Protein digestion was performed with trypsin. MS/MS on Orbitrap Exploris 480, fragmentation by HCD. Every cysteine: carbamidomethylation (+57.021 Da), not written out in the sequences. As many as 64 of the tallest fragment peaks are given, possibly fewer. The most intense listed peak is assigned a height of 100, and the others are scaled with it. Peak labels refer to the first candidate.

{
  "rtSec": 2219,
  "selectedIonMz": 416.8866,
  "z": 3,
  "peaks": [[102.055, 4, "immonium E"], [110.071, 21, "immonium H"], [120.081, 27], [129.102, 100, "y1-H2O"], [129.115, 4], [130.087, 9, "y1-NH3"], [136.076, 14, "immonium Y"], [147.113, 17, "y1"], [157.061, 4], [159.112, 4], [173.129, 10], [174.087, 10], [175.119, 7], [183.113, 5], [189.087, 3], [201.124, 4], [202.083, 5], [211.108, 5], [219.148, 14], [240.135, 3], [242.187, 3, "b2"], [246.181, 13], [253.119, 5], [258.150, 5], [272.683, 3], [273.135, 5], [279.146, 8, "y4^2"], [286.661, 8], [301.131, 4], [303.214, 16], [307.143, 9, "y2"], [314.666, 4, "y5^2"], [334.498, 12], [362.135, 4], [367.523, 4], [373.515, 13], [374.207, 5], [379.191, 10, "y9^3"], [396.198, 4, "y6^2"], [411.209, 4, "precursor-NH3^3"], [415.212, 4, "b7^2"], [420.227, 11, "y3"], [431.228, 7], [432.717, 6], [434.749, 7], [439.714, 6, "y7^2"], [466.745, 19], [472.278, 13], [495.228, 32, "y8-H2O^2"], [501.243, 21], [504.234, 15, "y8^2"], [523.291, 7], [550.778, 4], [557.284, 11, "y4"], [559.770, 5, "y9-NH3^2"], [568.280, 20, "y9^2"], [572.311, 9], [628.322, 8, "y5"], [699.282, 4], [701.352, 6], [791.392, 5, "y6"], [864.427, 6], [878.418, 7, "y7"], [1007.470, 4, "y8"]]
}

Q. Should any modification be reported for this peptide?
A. The answer is no.

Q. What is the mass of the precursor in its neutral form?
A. Take the m/z, subtract 1.00728, multiply what remains by 3, and you get 1247.638 Da.

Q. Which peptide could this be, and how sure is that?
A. LKESYAHLCK
Match confidence: 99%